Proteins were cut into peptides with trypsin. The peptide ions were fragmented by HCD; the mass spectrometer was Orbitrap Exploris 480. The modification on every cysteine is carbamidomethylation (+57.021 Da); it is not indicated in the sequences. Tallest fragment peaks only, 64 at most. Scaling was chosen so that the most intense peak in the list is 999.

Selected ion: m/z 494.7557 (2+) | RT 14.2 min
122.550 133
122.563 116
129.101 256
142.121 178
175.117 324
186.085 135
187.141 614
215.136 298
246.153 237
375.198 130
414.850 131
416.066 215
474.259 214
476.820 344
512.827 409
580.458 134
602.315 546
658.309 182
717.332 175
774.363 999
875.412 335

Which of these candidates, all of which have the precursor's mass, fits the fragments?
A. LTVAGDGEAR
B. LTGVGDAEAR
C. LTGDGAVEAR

Which one? C, LTGDGAVEAR. Ion types: b and y; matched: 6 for A, 6 for B and 8 for C.

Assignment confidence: confident, 99%
Assigned peaks: y1 175.12, a2 187.14, b2 215.14, y2 246.15, y3 375.20, y4 474.26, y6 602.32, y8 774.36, y9 875.41